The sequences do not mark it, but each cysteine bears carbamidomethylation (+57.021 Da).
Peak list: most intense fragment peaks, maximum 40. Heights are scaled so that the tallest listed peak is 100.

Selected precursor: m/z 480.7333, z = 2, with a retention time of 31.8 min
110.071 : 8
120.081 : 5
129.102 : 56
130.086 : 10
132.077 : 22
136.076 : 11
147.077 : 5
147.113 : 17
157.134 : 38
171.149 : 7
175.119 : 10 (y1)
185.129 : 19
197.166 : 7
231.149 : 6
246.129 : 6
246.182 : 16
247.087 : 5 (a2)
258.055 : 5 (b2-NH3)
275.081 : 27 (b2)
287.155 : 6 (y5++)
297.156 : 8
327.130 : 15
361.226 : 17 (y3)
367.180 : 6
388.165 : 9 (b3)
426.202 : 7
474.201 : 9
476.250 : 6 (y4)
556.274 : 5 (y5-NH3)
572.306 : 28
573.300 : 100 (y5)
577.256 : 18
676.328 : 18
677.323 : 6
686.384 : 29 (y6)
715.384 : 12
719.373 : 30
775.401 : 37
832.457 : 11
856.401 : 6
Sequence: NCLPDSVR (prob. 99%)
PTMs: only the fixed ones
Formula: C38H65N13O14S
Theoretical neutral mass: 959.4495 Da
Error: +2.7 ppm
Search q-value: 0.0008
Protein: Eukaryotic translation initiation factor 6 (eif6, Q6ZM19)
Protein's organism: Danio rerio
Neutral mass: 959.452 Da
Residues the ladder does not order: N1-C2, S6-V7

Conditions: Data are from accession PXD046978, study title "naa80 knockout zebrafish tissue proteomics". The sample was obtained from Danio rerio. The protease used was trypsin. Recorded with HCD fragmentation (instrument: Orbitrap Exploris 480).